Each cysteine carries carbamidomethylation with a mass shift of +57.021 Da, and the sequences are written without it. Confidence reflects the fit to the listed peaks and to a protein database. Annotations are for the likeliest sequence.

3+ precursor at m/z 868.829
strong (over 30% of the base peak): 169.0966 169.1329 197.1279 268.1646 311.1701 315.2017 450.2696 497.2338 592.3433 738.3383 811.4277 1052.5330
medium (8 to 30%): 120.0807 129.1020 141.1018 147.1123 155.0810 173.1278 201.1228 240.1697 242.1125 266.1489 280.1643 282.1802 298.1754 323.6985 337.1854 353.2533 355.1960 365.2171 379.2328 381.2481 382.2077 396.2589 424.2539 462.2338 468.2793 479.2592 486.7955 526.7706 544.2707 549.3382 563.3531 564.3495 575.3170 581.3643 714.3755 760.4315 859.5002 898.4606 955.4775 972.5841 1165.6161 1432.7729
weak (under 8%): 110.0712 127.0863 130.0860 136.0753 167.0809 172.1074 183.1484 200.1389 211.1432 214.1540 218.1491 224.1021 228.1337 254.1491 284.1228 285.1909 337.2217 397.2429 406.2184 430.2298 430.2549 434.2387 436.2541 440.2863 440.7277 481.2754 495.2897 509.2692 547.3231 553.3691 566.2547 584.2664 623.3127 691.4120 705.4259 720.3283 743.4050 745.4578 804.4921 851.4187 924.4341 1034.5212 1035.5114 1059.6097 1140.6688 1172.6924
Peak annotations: 268.1646: int(PVA); 1052.5330: y11; 592.3433: int(PAPVNL); 811.4277: y8; 311.1701: int(PVN); 497.2338: int(PGLND); 315.2017: y3; 450.2696: b5-H2O; 381.2481: int(LPVA); 424.2539: int(PVNL); 379.2328: b4-H2O; 173.1278: a2; 1432.7729: y15; 549.3382: int(PVALPA); 468.2793: b5; 242.1125: int(PGS); 479.2592: int(PAPVN); 955.4775: y10; 563.3531: b6-H2O; 365.2171: int(PAPV); 1165.6161: y12; 382.2077: int(APVN); 544.2707: y5; 147.1123: y1; 526.7706: y11 2+; 201.1228: b2; 298.1754: b3; 266.1489: int(PAP); 898.4606: y9; 129.1020: y1-H2O; 714.3755: y7; 581.3643: b6; 282.1802: int(ALP); 280.1643: b3-H2O; 355.1960: int(LPGS); 200.1389: y2-H2O; 218.1491: y2; 224.1021: int(PGS-H2O); 1034.5212: y11-H2O; 440.2863: a5; 553.3691: a6; 406.2184: y8 2+; 430.2298: y4; 509.2692: int(PGSPGL); 130.0860: y1-NH3; 1035.5114: y11-NH3; 397.2429: b4; 284.1228: int(DPA); 1172.6924: b12; 1059.6097: b11; 440.7277: y9-H2O 2+
Putative peptide: SLPVALPAPVNLPAVLPGSPGLNDPAK [confident]
Mods: none | Molecular formula: C120H198N30O34 | Calculated mass: 2603.4687 Da | Intensity explained: 62% | Backbone bonds with an ion: 18 of 26

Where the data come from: Taxon: Rattus norvegicus. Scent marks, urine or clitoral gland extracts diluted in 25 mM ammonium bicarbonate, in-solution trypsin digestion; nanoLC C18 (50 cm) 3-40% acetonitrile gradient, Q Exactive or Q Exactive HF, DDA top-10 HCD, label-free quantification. The peptides result from digestion with trypsin.